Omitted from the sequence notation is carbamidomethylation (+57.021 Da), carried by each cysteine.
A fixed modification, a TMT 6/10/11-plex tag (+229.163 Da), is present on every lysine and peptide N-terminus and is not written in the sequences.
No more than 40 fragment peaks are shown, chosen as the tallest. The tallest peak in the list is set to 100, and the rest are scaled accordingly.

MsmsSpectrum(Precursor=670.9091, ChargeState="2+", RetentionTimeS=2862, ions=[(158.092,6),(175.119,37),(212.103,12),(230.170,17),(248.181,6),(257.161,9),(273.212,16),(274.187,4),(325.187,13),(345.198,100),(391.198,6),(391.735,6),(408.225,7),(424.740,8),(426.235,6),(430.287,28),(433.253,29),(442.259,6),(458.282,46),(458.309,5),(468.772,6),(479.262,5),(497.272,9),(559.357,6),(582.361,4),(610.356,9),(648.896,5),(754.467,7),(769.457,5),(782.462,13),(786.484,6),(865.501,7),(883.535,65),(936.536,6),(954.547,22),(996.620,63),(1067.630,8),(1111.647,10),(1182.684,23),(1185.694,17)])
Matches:
* DIPNLTALVR: confident
Modifications: only the fixed ones
Molecular formula: C57[13C]4H106N15[15N]O17
Monoisotopic mass: 1339.8026 Da
Error: +0.8 ppm
Intensity explained: 77%
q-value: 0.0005
Measured neutral mass: 1339.804 Da
Residues the ladder does not order: N4-L5
Peak assignments:
y1-NH3 158.092
y1 175.119
int. PN 212.103
whole tag 230.170
y2-NH3 257.161
y2 274.187
int. IPN 325.187
b1 345.198
int. PNLT 426.235
a2 430.287
b2 458.282
y4 458.309
int. PNLTA 497.272
y5 559.357
int. PNLTAL 610.356
a5 754.467
y7-NH3 769.457
b5 782.462
y7 786.484
b6-H2O 865.501
y8 883.535
b7-H2O 936.536
b7 954.547
y9 996.620
b8 1067.630

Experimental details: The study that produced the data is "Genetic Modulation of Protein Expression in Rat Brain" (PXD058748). The sample analysed here came from Rattus norvegicus. Sample details: material: whole brain. Digest: trypsin. Instrument: Orbitrap Fusion (fragmentation by HCD).